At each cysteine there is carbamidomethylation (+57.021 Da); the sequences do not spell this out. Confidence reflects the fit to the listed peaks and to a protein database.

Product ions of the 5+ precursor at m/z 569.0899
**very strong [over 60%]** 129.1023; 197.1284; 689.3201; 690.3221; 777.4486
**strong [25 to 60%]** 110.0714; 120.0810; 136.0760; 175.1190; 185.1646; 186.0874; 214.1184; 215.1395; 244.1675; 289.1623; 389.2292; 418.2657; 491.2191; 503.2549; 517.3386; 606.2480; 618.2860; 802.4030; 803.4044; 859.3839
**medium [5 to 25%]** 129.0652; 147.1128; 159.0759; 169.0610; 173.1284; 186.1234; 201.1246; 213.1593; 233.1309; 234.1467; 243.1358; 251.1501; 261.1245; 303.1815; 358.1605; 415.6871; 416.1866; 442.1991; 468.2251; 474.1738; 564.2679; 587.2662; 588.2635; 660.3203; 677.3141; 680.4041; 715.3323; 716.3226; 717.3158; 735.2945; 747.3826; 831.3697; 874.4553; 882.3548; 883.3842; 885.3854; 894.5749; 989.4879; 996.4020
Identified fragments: y1 +K at 147.1128 | y2 +S at 234.1467 | y4 +AL at 418.2657 | y5 +V at 517.3386 | y6 +Y at 680.4041 | y7 +P at 777.4486 | y7++ at 389.2292 | b2 +GQ at 186.0874 | b6 at 660.3203 | b10+++ at 358.1605 | b11++ +T at 587.2662 | y1-H2O at 129.1023 | y4-NH3++ at 201.1246 | b2-NH3 at 169.0610 | Imm-H at 110.0714 | Imm-F at 120.0810 | Imm-Y at 136.0760
Candidate: GQLHHSPGEETKLEMDKFPYVALSK
Match probability: 0.90
Calculated monoisotopic mass: 2840.4167 Da; Precursor error: -1.3 ppm; Intensity explained: 31%; Backbone bonds with an ion: 10 of 24; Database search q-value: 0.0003; From protein: Alkaline phosphatase, tissue-nonspecific isozyme (ALPL, P09487); Position in protein: 75-99; Protein's organism: Bos taurus; Observed mass: 2840.413 Da

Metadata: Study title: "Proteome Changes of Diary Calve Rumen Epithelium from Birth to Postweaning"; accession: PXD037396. Biological source: Bos taurus. Sample details: strain: Holstein; material: rumen epithelium. Protease: trypsin. Fragmentation was carried out by HCD, with Q Exactive HF as the instrument.